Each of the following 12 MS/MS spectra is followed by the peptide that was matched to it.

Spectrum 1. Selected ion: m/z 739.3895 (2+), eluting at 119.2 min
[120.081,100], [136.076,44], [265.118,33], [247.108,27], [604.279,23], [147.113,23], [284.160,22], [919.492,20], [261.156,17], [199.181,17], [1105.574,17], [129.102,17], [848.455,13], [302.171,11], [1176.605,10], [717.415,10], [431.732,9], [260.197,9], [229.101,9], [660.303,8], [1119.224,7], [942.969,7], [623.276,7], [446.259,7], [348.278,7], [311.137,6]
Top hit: STIAWAMASLADIK [confident]
Fragment matches:
129.102	y1-H2O
147.113	y1
260.197	y2
284.160	b3-H2O
302.171	b3
446.259	y4
717.415	y7
848.455	y8
919.492	y9
1105.574	y10
1176.605	y11

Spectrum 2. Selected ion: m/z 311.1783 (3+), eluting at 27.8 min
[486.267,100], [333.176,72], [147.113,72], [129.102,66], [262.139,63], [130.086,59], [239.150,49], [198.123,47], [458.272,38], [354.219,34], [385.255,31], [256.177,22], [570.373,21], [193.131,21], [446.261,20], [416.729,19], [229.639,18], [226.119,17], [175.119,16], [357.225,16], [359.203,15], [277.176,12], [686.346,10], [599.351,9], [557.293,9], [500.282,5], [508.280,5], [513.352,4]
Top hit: VRTELADK [confident]
Fragment matches:
129.102	y1-H2O
130.086	y1-NH3
147.113	y1
239.150	b2-NH3
256.177	b2
262.139	y2
333.176	y3
357.225	b3
416.729	y7++
446.261	y4
458.272	a4
486.267	b4
500.282	internal RTEL
557.293	y5-H2O
599.351	b5

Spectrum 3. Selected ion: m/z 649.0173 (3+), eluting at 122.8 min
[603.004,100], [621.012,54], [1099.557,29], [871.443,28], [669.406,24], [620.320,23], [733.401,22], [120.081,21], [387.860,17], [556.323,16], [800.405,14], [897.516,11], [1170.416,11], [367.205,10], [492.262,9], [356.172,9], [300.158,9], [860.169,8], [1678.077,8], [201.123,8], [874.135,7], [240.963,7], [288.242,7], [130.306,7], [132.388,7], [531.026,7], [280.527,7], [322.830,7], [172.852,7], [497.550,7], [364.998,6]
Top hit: GRWTELGALDILQM(+15.99)LGR [probable]
Fragment matches:
300.158	internal ELG
367.205	y6++
492.262	y4
556.323	y5-CH4SO
620.320	y5
669.406	y6-CH4SO
733.401	y6
800.405	b7
871.443	b8
897.516	y8-CH4SO
1099.557	b10

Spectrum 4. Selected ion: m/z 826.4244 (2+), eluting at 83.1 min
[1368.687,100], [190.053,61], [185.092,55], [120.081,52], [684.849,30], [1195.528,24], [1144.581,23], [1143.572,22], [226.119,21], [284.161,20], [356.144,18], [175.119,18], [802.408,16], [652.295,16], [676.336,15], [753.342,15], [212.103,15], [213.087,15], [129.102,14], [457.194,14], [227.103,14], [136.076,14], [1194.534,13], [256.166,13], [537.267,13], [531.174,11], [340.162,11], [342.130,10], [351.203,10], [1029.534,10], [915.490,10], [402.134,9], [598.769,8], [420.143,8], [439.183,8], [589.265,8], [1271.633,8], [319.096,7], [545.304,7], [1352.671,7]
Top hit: (+42.01)-AAVPQNNLQEQLER [confident]
Fragment matches:
175.119	y1
185.092	b2
226.119	internal PQ
256.166	a3
284.161	b3
340.162	internal PQN
545.304	y4
676.336	y11-NH3++
684.849	y11++
802.408	y6
915.490	y7
1029.534	y8
1143.572	y9
1144.581	y9 iso1
1271.633	y10
1368.687	y11

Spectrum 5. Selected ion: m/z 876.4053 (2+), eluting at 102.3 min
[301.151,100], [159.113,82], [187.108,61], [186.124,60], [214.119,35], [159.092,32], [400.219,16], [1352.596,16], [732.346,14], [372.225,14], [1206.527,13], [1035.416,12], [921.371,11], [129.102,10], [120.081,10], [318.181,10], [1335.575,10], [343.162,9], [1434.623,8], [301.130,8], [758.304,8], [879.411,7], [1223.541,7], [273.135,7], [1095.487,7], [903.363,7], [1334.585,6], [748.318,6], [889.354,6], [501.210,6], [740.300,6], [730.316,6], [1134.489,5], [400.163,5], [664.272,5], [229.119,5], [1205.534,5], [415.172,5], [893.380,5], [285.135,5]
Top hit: SVEMTEDDKVAESSPK [probable]
Fragment matches:
129.102	y1-H2O
159.113	a2
187.108	b2
400.219	y4-H2O
1035.416	b9
1134.489	b10
1205.534	b11
1334.585	b12

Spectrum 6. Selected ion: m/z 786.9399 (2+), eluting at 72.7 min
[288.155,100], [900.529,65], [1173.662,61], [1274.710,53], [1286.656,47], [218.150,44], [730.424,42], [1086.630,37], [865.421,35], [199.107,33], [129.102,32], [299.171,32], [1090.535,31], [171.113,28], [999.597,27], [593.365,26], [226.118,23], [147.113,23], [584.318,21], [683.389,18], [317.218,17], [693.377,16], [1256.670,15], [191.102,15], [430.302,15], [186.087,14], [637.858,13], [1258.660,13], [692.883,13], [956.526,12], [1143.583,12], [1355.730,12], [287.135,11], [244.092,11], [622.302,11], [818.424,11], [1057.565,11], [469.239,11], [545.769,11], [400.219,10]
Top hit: IGQTSSVGIHYLVAK [confident]
Fragment matches:
129.102	y1-H2O
147.113	y1
171.113	b2
186.087	internal GQ
218.150	y2
287.135	internal GQT
299.171	b3
317.218	y3
400.219	b4
430.302	y4
469.239	b5-H2O
593.365	y5
637.858	y12++
692.883	y13-H2O++
693.377	y13-NH3++
730.424	y6
900.529	y8
999.597	y9
1086.630	y10
1143.583	b11
1173.662	y11
1256.670	b12
1274.710	y12
1355.730	b13

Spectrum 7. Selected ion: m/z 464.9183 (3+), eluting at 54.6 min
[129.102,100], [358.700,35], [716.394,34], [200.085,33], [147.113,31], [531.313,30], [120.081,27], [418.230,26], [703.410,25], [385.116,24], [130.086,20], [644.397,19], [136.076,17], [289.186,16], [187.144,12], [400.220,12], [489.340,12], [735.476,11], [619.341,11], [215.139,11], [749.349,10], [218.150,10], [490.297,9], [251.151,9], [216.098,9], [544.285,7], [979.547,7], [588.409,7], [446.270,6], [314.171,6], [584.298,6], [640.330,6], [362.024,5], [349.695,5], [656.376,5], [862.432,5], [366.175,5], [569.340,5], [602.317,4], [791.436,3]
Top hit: LKDGSTM(+15.99)LIEAAK [confident]
Fragment matches:
129.102	y1-H2O
130.086	y1-NH3
147.113	y1
218.150	y2
289.186	y3
314.171	internal IEA
366.175	b7-H2O++
400.220	y4-H2O
418.230	y4
531.313	y5
584.298	b6-H2O
602.317	b6
640.330	y12++
644.397	y6
749.349	b7
791.436	y7
862.432	b8

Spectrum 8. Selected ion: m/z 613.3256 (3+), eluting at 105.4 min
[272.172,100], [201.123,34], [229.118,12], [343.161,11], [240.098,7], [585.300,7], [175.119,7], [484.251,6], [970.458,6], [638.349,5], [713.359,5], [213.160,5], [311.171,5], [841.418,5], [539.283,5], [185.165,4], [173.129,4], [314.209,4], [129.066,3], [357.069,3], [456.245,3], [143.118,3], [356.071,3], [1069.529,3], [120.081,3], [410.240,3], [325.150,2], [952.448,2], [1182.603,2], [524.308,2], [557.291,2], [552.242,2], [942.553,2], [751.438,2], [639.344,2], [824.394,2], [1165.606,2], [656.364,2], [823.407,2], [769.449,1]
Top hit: DLNLTVLVEQQTPDPR [confident]
Fragment matches:
175.119	y1
185.165	internal VL-CO
201.123	a2
213.160	internal VL
229.118	b2
272.172	y2
314.209	internal LTV
325.150	b3-H2O
343.161	b3
456.245	b4
484.251	y4
539.283	b5-H2O
557.291	b5
585.300	y5
638.349	b6-H2O
656.364	b6
713.359	y6
751.438	b7-H2O
769.449	b7
823.407	y7-H2O
824.394	y7-NH3
841.418	y7
952.448	y8-H2O
970.458	y8
1069.529	y9
1182.603	y10

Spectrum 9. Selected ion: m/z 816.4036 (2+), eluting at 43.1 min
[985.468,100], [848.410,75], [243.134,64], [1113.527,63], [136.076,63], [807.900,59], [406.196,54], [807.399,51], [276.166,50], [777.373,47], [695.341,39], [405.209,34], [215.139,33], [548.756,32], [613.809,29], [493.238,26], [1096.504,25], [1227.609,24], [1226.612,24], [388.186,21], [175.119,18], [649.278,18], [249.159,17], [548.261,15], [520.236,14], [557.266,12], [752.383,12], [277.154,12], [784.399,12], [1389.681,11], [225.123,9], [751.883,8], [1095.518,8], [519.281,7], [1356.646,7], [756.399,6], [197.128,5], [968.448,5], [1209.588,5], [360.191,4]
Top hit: ELYIQHAKEDETR [confident]
Fragment matches:
136.076	immonium Y
175.119	y1
215.139	a2
225.123	b2-H2O
243.134	b2
249.159	internal LY-CO
276.166	y2
277.154	internal LY
388.186	b3-H2O
405.209	y3
406.196	b3
493.238	y8++
519.281	b4
520.236	y4
548.261	y9-H2O++
548.756	y9-NH3++
557.266	y9++
613.809	y10++
649.278	y5
695.341	y11++
751.883	y12++
752.383	y12++ iso1
756.399	a6
777.373	y6
784.399	b6
807.399	parent-H2O++
807.900	parent-H2O++ iso1
848.410	y7
968.448	y8-NH3
985.468	y8
1095.518	y9-H2O
1096.504	y9-NH3
1113.527	y9
1209.588	b10-H2O
1226.612	y10
1227.609	b10
1356.646	b11
1389.681	y11

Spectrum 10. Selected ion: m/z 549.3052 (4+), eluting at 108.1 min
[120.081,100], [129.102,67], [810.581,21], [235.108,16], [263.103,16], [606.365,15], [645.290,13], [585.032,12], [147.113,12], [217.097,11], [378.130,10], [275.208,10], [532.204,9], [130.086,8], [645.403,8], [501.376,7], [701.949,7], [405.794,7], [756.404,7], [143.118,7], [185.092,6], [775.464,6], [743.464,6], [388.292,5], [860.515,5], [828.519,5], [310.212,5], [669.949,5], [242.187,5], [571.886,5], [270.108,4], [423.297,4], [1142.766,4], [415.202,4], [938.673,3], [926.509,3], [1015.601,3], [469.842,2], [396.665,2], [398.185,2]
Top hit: FDDPGLM(+15.99)LM(+15.99)GFKPLVLLKK [confident]
Fragment matches:
120.081	immonium F
129.102	y1-H2O
130.086	y1-NH3
147.113	y1
235.108	a2
242.187	internal LK
263.103	b2
270.108	internal DPG
275.208	y2
310.212	internal PLV
378.130	b3
388.292	y3
405.794	y7++
415.202	internal PGLM(+15.99)
423.297	internal PLVL
469.842	y8++
501.376	y4
532.204	b5
571.886	y10++
606.365	y16+++
645.290	b6
645.403	y11++
669.949	y12-CH4SO++
701.949	y12++
743.464	y13-CH4SO++
775.464	y13++
810.581	y7
828.519	y15-CH4SO++
860.515	y15++
938.673	y8
1142.766	y10

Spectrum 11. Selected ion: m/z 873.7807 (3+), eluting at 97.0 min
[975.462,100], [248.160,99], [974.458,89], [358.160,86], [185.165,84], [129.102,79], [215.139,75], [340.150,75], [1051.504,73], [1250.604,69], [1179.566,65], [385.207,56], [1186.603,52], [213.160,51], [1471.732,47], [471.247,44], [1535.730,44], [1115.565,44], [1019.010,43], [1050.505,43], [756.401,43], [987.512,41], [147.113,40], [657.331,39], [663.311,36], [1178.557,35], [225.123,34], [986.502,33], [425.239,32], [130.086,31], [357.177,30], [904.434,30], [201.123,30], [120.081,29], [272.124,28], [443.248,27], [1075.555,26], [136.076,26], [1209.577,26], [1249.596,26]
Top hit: ELDILLQEKIESPHPVDWNDTK [probable]
Fragment matches:
129.102	y1-H2O
130.086	y1-NH3
147.113	y1
215.139	a2
225.123	b2-H2O
248.160	y2
340.150	b3-H2O
358.160	b3
443.248	a4
471.247	b4
663.311	y5
974.458	y8
975.462	y8 iso1
1186.603	b20++

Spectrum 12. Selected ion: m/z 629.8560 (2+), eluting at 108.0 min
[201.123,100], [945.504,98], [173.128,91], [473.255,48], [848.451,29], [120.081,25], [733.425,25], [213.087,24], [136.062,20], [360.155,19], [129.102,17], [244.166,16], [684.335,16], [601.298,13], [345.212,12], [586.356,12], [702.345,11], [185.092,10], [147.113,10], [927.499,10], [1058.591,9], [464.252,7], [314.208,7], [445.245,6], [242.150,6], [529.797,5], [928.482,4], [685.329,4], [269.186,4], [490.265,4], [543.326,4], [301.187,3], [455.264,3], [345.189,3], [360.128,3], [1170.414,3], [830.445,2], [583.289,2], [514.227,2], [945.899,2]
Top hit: SLLPDFLQTPK [confident]
Fragment matches:
120.081	immonium F
129.102	y1-H2O
147.113	y1
173.128	a2
185.092	internal PD-CO
201.123	b2
213.087	internal PD
242.150	internal LQ
244.166	y2
314.208	b3
345.212	y3
360.155	internal PDF
455.264	y4-H2O
464.252	y8-H2O++
473.255	y8++
490.265	internal FLQT
529.797	y9++
586.356	y5
601.298	internal PDFLQ
702.345	internal PDFLQT
733.425	y6
830.445	y7-H2O
848.451	y7
927.499	y8-H2O
928.482	y8-NH3
945.504	y8
1058.591	y9

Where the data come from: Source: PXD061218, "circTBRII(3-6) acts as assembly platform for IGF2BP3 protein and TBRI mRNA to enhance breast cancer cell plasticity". Sample source (organism): Homo sapiens. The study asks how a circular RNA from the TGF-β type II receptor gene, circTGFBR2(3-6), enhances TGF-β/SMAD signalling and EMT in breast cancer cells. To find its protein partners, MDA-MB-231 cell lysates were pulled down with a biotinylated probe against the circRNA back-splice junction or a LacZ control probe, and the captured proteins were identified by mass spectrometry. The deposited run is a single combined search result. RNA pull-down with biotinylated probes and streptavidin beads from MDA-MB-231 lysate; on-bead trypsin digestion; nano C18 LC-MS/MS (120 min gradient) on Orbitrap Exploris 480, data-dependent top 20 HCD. The sample: strain: MDA-MB-231; material: cell lysate; extract: RNA pull-down with biotinylated antisense probe, on-bead tryptic digest. Digestion protease: trypsin. Instrument and fragmentation method: Orbitrap Exploris 480, HCD.